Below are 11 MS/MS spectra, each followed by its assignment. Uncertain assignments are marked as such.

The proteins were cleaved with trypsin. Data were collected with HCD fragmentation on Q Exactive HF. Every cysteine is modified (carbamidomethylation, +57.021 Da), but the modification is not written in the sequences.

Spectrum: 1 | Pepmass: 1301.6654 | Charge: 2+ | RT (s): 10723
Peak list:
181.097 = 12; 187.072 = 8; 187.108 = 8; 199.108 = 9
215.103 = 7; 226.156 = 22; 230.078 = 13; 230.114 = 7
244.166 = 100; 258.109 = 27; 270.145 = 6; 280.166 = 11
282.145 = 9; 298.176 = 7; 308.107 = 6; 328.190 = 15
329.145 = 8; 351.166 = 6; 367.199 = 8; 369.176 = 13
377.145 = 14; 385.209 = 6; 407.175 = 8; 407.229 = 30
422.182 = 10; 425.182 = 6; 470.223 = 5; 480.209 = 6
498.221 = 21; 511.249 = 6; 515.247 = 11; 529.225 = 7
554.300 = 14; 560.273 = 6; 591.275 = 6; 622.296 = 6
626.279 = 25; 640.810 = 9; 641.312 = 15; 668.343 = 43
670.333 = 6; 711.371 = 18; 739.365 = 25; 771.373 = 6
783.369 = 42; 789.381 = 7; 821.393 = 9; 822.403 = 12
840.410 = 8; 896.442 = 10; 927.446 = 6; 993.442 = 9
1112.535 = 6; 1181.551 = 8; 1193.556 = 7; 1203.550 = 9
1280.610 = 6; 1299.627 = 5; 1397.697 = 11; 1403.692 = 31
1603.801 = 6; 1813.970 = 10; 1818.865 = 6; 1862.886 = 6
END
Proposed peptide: no peptide assigned

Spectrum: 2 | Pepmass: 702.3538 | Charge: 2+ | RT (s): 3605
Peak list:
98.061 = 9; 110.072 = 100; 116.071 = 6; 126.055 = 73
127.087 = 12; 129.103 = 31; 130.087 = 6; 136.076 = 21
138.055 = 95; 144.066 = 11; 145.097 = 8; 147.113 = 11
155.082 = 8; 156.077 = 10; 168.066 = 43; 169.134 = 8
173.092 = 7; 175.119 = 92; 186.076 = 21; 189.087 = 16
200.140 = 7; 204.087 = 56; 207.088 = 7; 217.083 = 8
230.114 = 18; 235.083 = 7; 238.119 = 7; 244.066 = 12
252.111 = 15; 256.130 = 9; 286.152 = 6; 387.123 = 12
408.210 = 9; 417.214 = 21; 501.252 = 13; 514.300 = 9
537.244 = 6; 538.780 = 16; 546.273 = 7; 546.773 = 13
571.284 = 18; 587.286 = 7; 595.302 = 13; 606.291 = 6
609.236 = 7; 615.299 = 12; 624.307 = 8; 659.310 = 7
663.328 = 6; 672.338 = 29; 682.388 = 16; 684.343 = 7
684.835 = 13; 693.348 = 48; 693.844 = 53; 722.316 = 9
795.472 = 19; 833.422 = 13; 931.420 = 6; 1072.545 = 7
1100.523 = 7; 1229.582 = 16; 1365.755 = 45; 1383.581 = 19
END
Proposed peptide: VNNKDLPAPIER, carrying a calcium ion in place of two protons (+37.947 Da) at an undetermined site
ID confidence: fairly high
Annotation:
* 175.119 = y1
* 286.152 = y2-H2O
* 514.300 = y4
* 538.780 = y9 2+
* 587.286 = y10-NH3 2+
* 606.291 = b11-H2O 2+
* 609.236 = b5
* 615.299 = b11 2+
* 682.388 = y6
* 693.348 = p-H2O 2+
* 693.844 = p-NH3 2+
* 722.316 = b6
* 795.472 = y7
* 931.420 = y8-NH3
* 1072.545 = a10
* 1100.523 = b10
* 1229.582 = b11

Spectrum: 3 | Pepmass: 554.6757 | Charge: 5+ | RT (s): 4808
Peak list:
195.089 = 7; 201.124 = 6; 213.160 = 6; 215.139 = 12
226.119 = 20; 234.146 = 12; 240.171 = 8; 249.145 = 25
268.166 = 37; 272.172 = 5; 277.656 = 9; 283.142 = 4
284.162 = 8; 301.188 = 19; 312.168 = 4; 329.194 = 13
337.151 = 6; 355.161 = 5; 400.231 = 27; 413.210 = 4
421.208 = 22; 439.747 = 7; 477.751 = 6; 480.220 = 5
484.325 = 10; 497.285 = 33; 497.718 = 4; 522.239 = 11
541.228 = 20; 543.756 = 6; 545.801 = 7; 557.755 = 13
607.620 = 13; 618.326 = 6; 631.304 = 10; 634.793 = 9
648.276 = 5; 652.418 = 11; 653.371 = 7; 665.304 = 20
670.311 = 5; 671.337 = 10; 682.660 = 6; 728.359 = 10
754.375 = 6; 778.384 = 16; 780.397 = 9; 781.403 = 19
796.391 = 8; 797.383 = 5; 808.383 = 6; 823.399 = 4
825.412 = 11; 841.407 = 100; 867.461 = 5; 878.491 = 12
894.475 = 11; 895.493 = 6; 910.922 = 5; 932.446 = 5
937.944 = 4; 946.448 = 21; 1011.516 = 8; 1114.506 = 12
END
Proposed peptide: GHN(deam)GLQGLPGIAGHHGDQGAPGSVGPAGPR
ID confidence: fairly high
Modified residues: deamidation on N3
Formula: C117H181N41O38
Calculated mass: 2768.3491 Da
Taxon: Homo sapiens
Order not fixed by the main ion series: G1-H2, N3-L5, Q6-G7, P9-G10, I11-A20, P21-S23, P29-R30
Annotation:
* 195.089 = b2
* 226.119 = internal-GAP
* 249.145 = y5 2+
* 268.166 = internal-GLP
* 272.172 = y2
* 277.656 = y6 2+
* 283.142 = internal-GAPG
* 312.168 = y3-NH3
* 329.194 = y3
* 400.231 = y4
* 480.220 = b5
* 497.285 = y5
* 648.276 = b7-NH3
* 653.371 = y7
* 665.304 = b7
* 778.384 = b8
* 780.397 = y9-NH3
* 894.475 = y10
* 932.446 = b10

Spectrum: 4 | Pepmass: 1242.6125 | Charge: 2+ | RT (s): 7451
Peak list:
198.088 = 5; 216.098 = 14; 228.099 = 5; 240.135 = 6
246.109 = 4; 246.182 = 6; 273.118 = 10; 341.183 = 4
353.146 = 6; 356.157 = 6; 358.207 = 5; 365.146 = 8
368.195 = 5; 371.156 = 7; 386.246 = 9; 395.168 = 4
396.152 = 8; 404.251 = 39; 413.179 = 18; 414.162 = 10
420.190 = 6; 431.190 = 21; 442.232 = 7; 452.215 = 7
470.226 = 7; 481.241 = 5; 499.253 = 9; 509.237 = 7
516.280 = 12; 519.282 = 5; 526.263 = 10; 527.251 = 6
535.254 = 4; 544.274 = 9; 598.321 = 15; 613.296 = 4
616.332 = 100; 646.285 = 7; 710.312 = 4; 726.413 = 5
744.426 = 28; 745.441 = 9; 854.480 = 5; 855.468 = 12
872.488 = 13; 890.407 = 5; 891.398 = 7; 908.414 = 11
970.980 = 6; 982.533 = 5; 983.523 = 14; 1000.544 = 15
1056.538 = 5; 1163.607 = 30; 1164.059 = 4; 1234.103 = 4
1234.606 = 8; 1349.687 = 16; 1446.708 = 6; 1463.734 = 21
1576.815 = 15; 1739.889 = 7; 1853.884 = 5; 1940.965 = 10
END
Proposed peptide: SASQGISNYLNWYQQKPDGTVK
ID confidence: high
Modified residues: none
Formula: C110H166N30O36
Calculated mass: 2483.2081 Da
Order not fixed by the main ion series: S1-S3, Q4-G5, S7-N8, G19-T20, V21-K22
Annotation:
* 198.088 = internal-SQ-H2O
* 216.098 = internal-SQ
* 228.099 = b3-H2O
* 246.109 = b3
* 246.182 = y2
* 273.118 = internal-SQG
* 341.183 = internal-KPD
* 356.157 = b4-H2O
* 365.146 = internal-SNY
* 371.156 = internal-PDGT
* 404.251 = y4
* 413.179 = b5-H2O
* 414.162 = b5-NH3
* 420.190 = internal-YQQ
* 431.190 = b5
* 470.226 = internal-PDGTV
* 516.280 = a6
* 519.282 = y5
* 526.263 = b6-H2O
* 527.251 = b6-NH3
* 544.274 = b6
* 598.321 = y6-H2O
* 613.296 = b7-H2O
* 616.332 = y6
* 726.413 = y7-H2O
* 744.426 = y7
* 854.480 = y8-H2O
* 872.488 = y8
* 890.407 = b9-H2O
* 908.414 = b9
* 970.980 = y16 2+
* 982.533 = y9-H2O
* 983.523 = y9-NH3
* 1000.544 = y9
* 1163.607 = y10
* 1234.103 = p-NH3 2+
* 1234.606 = p-NH3 2+ iso1
* 1349.687 = y11
* 1446.708 = y12-NH3
* 1463.734 = y12
* 1576.815 = y13
* 1739.889 = y14
* 1940.965 = y16

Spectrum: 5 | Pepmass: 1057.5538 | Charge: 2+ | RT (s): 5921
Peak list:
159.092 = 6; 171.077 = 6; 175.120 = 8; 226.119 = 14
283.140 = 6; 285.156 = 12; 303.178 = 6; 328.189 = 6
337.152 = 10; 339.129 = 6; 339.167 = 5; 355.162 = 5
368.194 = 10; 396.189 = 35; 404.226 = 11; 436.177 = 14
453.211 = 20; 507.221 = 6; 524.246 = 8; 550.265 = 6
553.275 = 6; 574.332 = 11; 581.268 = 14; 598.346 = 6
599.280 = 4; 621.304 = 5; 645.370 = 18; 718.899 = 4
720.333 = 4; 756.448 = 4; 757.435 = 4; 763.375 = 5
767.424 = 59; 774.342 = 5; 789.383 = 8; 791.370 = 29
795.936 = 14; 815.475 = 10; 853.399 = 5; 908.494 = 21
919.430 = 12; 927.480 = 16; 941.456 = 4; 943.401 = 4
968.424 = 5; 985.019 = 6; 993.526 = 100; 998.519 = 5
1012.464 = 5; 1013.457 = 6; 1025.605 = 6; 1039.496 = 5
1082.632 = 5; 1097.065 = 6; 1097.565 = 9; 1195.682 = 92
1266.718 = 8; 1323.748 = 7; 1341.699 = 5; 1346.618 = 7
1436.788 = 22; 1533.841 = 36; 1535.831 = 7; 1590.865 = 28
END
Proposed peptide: GPP(ox)GAQGPPGSP(ox)GPLGIAGLTGAR
ID confidence: low
Runners-up: GP(ox)PGAQGPPGSP(ox)GPLGIAGLTGAR (very low)
Annotation (top candidate):
* 171.077 = internal-P(ox)G
* 175.120 = y1
* 283.140 = internal-QGP
* 303.178 = y3
* 339.167 = internal-PP(ox)GA
* 355.162 = internal-PGSP(ox)
* 368.194 = a5
* 396.189 = b5
* 404.226 = y4
* 507.221 = b6-NH3
* 524.246 = b6
* 553.275 = a7
* 574.332 = y6
* 581.268 = b7
* 598.346 = y13 2+
* 645.370 = y7
* 718.899 = y16 2+
* 767.424 = y17 2+
* 795.936 = y18 2+
* 815.475 = y9
* 919.430 = b11
* 1025.605 = y11
* 1082.632 = y12
* 1195.682 = y13
* 1436.788 = y16
* 1533.841 = y17
* 1590.865 = y18

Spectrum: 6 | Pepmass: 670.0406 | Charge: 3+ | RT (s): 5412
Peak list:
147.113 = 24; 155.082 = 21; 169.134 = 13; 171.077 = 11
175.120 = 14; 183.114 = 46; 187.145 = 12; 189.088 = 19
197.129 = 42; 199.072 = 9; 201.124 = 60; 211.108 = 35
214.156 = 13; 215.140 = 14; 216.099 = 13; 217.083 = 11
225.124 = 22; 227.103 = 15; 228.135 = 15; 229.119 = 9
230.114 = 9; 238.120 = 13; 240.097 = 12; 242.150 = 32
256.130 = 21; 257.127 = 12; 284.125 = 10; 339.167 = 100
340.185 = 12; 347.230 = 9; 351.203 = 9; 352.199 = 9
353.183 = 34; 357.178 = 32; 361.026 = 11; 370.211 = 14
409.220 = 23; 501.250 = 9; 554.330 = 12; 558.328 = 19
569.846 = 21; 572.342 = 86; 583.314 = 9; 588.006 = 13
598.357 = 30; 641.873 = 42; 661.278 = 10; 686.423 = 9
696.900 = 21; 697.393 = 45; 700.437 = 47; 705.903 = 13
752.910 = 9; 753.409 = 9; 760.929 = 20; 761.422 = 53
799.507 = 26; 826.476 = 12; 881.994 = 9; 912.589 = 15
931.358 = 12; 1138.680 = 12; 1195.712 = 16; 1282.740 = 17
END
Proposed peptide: no reliable match

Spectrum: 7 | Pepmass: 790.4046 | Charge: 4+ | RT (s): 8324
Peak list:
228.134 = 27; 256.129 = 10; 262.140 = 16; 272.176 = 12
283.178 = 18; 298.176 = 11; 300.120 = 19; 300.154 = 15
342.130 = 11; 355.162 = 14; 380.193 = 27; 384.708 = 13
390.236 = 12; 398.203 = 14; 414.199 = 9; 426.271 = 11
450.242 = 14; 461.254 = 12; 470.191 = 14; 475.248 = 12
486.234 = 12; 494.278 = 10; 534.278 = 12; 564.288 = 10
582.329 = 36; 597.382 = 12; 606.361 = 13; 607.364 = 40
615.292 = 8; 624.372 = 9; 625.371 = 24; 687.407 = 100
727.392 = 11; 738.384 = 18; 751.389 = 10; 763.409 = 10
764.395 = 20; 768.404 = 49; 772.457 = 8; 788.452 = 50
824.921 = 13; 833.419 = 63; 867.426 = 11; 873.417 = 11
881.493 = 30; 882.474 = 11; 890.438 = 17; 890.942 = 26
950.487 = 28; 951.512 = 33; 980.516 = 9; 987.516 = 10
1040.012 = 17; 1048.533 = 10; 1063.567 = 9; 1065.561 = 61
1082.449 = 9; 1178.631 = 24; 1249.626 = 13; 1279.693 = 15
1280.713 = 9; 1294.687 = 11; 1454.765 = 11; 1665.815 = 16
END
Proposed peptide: QAPGKGLEWIGEINPDSSTINYTPSLKDK
ID confidence: fairly high
Modified residues: none
Formula: C140H220N36O47
Calculated mass: 3157.5932 Da
Order not fixed by the main ion series: Q1-I10, G11-I13, P15-D16, P24-L26, D28-K29
Annotation:
* 228.134 = internal-IN
* 262.140 = y2
* 283.178 = internal-PGK
* 298.176 = internal-PSL
* 300.120 = internal-PDS
* 300.154 = internal-GLE
* 390.236 = y3
* 414.199 = internal-GEIN
* 426.271 = internal-PSLK
* 475.248 = b9-H2O 2+
* 486.234 = internal-GLEW
* 582.329 = internal-PGKGLE
* 687.407 = y6
* 727.392 = y13 2+
* 738.384 = b14-H2O 2+
* 763.409 = b8-H2O
* 764.395 = b8-NH3
* 788.452 = y7
* 824.921 = y15-NH3 2+
* 833.419 = y15 2+
* 890.438 = y16 2+
* 890.942 = y16 2+ iso1
* 950.487 = b9-NH3
* 951.512 = y8
* 1040.012 = y19 2+
* 1048.533 = y9-NH3
* 1063.567 = b10-NH3
* 1065.561 = y9
* 1178.631 = y10
* 1249.626 = b12-NH3
* 1279.693 = y11
* 1665.815 = y15

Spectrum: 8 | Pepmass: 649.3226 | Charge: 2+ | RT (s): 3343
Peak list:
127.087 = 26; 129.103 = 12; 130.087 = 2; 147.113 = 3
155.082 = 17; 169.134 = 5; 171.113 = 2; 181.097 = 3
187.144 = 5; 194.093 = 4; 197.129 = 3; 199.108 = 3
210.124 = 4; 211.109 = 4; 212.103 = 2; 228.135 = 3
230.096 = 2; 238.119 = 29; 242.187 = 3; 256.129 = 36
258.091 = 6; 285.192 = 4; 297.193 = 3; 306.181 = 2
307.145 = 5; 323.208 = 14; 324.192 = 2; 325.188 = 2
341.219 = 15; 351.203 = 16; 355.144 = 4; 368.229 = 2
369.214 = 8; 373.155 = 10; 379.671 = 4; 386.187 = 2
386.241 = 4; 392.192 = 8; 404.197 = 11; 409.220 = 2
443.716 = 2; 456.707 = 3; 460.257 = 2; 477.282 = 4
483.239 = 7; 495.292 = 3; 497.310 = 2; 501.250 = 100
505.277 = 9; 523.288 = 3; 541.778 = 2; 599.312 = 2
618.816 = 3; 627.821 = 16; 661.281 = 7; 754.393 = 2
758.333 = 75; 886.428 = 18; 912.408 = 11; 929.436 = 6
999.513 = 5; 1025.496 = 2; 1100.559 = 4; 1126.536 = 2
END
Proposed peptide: GPTIK(carb)PCPPCK
ID confidence: fairly high
Modified residues: carbamylation on K5
Formula: C55H92N16O16S2
Calculated mass: 1296.6319 Da
Order not fixed by the main ion series: G1-P2
Annotation:
* 127.087 = a2
* 129.103 = y1-H2O
* 130.087 = y1-NH3
* 147.113 = y1
* 155.082 = b2
* 171.113 = internal-PT-CO
* 181.097 = internal-PT-H2O
* 199.108 = internal-PT
* 228.135 = a3
* 230.096 = internal-PC-CO
* 238.119 = b3-H2O
* 256.129 = b3
* 258.091 = internal-PC
* 285.192 = internal-IK(carb)
* 307.145 = y2
* 341.219 = a4
* 351.203 = b4-H2O
* 355.144 = internal-PCP
* 368.229 = internal-TIK(carb)-H2O
* 369.214 = b4
* 379.671 = y6 2+
* 386.187 = y3-H2O
* 386.241 = internal-TIK(carb)
* 404.197 = y3
* 456.707 = y7-NH3 2+
* 483.239 = y4-H2O
* 501.250 = y4
* 523.288 = b5-NH3
* 661.281 = y5
* 758.333 = y6
* 912.408 = y7-NH3
* 929.436 = y7
* 1025.496 = y8-NH3
* 1126.536 = y9-NH3

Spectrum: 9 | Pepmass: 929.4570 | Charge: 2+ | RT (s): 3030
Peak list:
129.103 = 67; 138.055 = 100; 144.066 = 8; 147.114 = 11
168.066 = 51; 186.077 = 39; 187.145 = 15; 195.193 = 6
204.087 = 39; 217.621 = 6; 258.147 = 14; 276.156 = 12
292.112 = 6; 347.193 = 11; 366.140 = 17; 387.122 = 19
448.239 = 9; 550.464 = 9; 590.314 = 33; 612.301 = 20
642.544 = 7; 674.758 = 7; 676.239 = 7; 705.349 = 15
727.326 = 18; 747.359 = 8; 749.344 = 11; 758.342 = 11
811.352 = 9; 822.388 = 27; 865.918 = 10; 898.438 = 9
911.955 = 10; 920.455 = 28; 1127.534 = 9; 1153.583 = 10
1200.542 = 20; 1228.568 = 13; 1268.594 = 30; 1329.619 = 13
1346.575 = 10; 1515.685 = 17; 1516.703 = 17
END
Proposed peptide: TLKGETTTEAVDAATAEK and a sodium ion in place of a proton (+21.982 Da), position not fixed by the fragments
ID confidence: fairly high
Taxon: Streptococcus sp.
Annotation:
* 129.103 = y1-H2O
* 147.114 = y1
* 187.145 = a2
* 258.147 = y2-H2O
* 276.156 = y2
* 347.193 = y3
* 448.239 = y4
* 590.314 = y6
* 705.349 = y7
* 747.359 = b15-H2O 2+
* 749.344 = y15-H2O 2+
* 758.342 = y15 2+
* 822.388 = y16 2+
* 920.455 = p-H2O 2+
* 1127.534 = y11
* 1153.583 = b11
* 1228.568 = y12
* 1268.594 = b12
* 1329.619 = y13
* 1515.685 = y15

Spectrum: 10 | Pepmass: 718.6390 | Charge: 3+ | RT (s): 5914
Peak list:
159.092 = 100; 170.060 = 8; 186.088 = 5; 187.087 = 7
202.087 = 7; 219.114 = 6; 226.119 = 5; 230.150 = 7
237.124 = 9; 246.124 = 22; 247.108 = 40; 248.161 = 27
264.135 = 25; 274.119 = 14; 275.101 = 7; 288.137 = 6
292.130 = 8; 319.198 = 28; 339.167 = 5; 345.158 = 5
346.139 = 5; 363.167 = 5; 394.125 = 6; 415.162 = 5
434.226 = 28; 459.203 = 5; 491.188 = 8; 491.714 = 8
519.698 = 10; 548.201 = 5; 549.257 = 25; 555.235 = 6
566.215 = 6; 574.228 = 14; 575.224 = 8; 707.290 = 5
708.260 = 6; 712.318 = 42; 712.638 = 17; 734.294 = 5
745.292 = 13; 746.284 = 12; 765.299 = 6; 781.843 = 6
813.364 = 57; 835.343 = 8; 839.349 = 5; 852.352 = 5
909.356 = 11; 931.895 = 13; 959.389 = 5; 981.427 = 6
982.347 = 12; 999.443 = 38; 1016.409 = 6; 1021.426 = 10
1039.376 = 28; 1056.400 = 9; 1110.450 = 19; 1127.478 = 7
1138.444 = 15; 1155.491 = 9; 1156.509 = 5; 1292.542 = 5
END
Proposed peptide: none found

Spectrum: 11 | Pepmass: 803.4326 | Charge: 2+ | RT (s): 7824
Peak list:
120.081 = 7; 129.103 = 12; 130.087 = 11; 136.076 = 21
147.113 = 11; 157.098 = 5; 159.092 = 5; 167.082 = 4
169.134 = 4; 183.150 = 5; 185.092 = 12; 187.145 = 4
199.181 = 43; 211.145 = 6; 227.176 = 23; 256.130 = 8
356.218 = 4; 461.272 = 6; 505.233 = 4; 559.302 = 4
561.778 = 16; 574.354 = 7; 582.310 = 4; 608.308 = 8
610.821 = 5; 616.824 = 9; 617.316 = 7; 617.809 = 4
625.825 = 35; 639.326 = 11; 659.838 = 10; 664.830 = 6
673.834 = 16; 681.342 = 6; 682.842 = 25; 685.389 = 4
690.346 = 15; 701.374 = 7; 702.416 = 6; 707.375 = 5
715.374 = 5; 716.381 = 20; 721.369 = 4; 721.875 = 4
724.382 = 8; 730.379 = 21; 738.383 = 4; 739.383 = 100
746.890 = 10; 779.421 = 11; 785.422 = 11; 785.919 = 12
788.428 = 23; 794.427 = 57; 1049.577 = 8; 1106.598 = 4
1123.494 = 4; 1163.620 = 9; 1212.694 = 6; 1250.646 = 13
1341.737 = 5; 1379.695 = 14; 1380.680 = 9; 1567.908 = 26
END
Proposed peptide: no reliable match